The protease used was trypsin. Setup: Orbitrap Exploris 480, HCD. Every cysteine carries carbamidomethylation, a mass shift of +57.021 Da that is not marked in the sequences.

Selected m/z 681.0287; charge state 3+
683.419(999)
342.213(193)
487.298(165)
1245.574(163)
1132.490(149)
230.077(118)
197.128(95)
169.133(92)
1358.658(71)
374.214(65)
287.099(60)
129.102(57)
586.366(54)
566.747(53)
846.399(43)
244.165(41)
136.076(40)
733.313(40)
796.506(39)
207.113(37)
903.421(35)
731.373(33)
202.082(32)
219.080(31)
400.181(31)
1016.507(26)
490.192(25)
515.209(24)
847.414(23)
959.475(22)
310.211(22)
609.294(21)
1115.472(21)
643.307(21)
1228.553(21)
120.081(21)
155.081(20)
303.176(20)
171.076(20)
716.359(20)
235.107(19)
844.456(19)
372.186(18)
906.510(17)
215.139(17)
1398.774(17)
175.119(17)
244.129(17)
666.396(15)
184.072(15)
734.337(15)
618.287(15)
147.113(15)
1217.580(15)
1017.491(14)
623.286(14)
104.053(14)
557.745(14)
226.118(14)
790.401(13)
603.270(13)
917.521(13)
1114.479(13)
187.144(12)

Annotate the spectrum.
[(136.08, "immonium Y"), (155.08, "int. PG"), (169.13, "int. PV-CO"), (175.12, "y1"), (197.13, "int. PV"), (202.08, "a2"), (230.08, "b2"), (244.13, "int. DK"), (287.10, "b3"), (303.18, "y3"), (310.21, "int. IPV"), (342.21, "y7++"), (372.19, "a4"), (374.21, "y4"), (400.18, "b4"), (487.30, "y5"), (490.19, "int. PGYGD"), (515.21, "b5"), (557.75, "b11-H2O++"), (566.75, "b11++"), (586.37, "y6"), (623.29, "b12++"), (643.31, "b6"), (666.40, "y7-NH3"), (683.42, "y7"), (796.51, "y8"), (906.51, "y18++"), (1114.48, "b11-H2O"), (1115.47, "b11-NH3"), (1132.49, "b11"), (1217.58, "a12"), (1228.55, "b12-NH3"), (1245.57, "b12"), (1358.66, "b13"), (1398.77, "y14")]

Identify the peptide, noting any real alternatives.
- NDGLDKPGYGDLIPVLAAGR 99%

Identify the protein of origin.
Helicase (RL4618, Q1MAD7, Rhizobium johnstonii), residues 703 to 722; it is shared, with other genes numbering 14.

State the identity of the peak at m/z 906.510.
m/z 906.510 is due to y18++, that is, the last 18 residues (GLDKPGYGDLIPVLAAGR), charge 2+.

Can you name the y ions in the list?
y1, y3, y4, y5, y6, y7, y8, y14 and y18.

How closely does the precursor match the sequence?
The m/z should be 681.0286 in theory, so the error is +0.1 ppm.